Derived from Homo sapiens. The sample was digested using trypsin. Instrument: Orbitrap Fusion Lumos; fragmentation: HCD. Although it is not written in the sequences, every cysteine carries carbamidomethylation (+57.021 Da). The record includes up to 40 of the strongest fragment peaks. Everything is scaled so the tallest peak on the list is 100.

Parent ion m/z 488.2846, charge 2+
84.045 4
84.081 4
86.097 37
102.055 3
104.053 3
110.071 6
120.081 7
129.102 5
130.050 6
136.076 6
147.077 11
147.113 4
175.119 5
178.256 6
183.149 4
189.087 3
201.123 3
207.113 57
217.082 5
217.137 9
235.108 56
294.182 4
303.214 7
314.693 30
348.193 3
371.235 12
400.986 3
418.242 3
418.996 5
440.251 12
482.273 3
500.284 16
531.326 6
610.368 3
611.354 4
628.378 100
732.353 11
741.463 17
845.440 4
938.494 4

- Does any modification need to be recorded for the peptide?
  None to report.

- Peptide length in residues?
  8 residues in total.

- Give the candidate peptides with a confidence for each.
  SFLPLDRK
Conf.: confident, 99%

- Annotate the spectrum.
  84.081 imm. K-NH3; 86.097 imm. L/I; 120.081 imm. F; 129.102 y1-H2O; 147.113 y1; 207.113 a2; 235.108 b2; 303.214 y2; 314.693 y5++; 348.193 b3; 371.235 y6++; 418.242 y3; 482.273 internal PLDR; 531.326 y4; 610.368 y5-H2O; 611.354 y5-NH3; 628.378 y5; 741.463 y6

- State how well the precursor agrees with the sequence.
  Theoretical m/z = 488.2847, thus error = -0.3 ppm.

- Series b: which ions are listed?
  b2 and b3.